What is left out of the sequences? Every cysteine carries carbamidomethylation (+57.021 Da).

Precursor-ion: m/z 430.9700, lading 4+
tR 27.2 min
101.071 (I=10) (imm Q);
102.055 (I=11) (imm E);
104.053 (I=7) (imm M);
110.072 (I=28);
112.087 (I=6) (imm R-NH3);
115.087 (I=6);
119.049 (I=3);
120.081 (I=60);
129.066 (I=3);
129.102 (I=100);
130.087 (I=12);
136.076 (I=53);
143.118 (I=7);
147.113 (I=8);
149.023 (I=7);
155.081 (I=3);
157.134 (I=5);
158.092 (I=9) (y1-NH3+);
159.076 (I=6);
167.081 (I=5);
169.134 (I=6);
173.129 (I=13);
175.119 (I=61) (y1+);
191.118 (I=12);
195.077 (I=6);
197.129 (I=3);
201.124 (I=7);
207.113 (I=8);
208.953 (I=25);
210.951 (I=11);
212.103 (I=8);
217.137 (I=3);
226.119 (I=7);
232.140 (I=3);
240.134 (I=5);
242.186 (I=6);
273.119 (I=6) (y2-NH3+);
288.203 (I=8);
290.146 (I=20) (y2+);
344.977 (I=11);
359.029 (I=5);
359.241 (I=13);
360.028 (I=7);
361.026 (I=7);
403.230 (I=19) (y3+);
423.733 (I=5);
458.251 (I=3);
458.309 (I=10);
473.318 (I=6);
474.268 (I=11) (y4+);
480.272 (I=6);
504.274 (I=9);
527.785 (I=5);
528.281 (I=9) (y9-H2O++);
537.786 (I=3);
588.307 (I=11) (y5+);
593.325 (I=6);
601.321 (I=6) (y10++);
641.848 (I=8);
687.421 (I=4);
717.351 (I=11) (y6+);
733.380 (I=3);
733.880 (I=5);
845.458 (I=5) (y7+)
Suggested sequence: MQM(ox)LKLDKENALDR
P(correct): 0.40
Runners-up: M(ox)QMLKLDKENALDR 0.25; M(ox)QMLKLDKENAIDR 0.25
Neutral mass: 1719.851 Da

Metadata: Source organism: Homo sapiens. Recorded for this sample: material: primary fibroblasts; treatment: untreated control; extract: nuclear protein fraction; method: LC-MS/MS Q Exactive, data-dependent, label-free. Proteolytic enzyme: trypsin. The peptide ions were fragmented by HCD.